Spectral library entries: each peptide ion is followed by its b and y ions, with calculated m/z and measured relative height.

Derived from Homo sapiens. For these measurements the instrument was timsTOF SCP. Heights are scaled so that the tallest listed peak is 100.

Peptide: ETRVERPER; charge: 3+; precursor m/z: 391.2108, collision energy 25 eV
279.16	80	y4++
304.16	46	y2
343.68	76	y5++
386.21	71	b6++
387.20	24	b3
393.22	65	y6++
401.21	100	y3
486.27	58	b4
499.26	44	b8++
615.31	54	b5

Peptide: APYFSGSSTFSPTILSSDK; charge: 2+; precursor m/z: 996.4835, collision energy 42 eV
349.17	94	y3
436.20	100	y4
479.23	54	b4
549.29	85	y5
566.26	82	b5
623.28	50	b6
710.31	50	b7
763.42	58	y7
797.35	50	b8
860.47	78	y8
898.39	25	b9
947.50	45	y9
1045.46	26	b10
1195.62	60	y11
1369.68	46	y13

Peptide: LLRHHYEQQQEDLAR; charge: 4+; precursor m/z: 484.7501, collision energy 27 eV
246.16	36	y2
359.24	100	y3
383.28	48	b3
474.27	60	y4
475.25	38	b7++
520.34	32	b4
539.28	53	b8++
603.31	26	y5
603.31	47	b9++
657.39	56	b5
731.37	45	y6
789.38	19	b12++
820.46	28	b6
949.50	23	b7

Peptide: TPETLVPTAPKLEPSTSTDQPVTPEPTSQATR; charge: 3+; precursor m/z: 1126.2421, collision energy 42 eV
429.20	64	b4
542.28	52	b5
641.35	47	b6
642.33	100	y12++
689.38	43	b13++
760.39	25	y7
910.49	33	b9
983.50	50	b19++
986.49	52	y9
1047.53	51	b20++
1283.66	62	y12
1368.69	65	y26++

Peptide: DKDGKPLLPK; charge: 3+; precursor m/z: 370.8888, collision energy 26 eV
244.17	100	y2
357.25	56	y3
359.16	8	b3
376.76	89	y7++
470.33	7	y4
544.27	76	b5
567.39	85	y5
754.41	51	b7

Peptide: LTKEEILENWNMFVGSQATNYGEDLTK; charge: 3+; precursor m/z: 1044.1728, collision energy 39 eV
248.16	62	y2
361.24	45	y3
476.27	41	y4
601.32	47	b5
605.31	39	y5
620.30	59	y11++
628.83	75	b10++
662.34	49	y6
663.81	35	y12++
692.32	79	y13++
714.40	24	b6
741.86	42	y14++
751.37	77	b12++
815.39	60	y15++
824.91	82	b13++
825.40	35	y7
827.49	28	b7
874.44	94	b14++
880.91	69	y16++
902.95	100	b15++
939.44	27	y8
946.47	64	b16++
956.53	52	b8
1010.50	58	b17++
1040.49	28	y9
1046.01	35	b18++
1070.57	41	b9
1087.99	47	y19++
1111.53	39	y10
1152.52	58	y20++
1209.06	59	y21++
1235.09	42	b21++
1239.59	20	y11
1263.60	56	b22++
1326.62	22	y12
1383.64	33	y13
1442.18	63	b25++
1482.71	15	y14

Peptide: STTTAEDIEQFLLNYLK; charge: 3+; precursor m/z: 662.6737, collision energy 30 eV
537.30	68	y4
650.39	36	y5
706.29	52	b7
763.47	88	y6
819.37	100	b8
910.54	21	y7
948.42	75	b9
1038.60	79	y8
1167.64	55	y9
1223.54	9	b11

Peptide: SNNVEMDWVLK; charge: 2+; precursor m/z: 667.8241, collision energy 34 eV
202.08	17	b2
260.20	21	y2
316.13	74	b3
359.27	15	y3
415.19	30	b4
544.24	24	b5
545.34	41	y4
660.37	32	y5
675.28	10	b6
790.30	6	b7
791.41	32	y6
920.45	100	y7
976.38	21	b8
1019.52	23	y8
1075.45	5	b9
1133.57	9	y9

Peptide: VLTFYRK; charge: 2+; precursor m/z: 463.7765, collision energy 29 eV
303.21	39	y2
314.21	82	b3
466.28	54	y3
613.35	99	y4
714.39	100	y5
780.44	39	b6
827.48	61	y6

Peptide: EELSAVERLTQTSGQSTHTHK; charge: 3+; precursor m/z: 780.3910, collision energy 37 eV
355.68	91	y6++
385.22	78	y3
459.21	78	b4
530.25	63	b5
542.26	92	y10++
629.31	49	b6
710.36	63	y6
940.98	100	y17++
984.50	93	y18++

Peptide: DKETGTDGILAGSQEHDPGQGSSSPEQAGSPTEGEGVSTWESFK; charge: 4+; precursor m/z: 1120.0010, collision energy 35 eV
613.79	93	y11++
747.32	51	b7
777.36	100	y14++
797.38	78	y6
884.41	48	y7
1419.62	8	y28++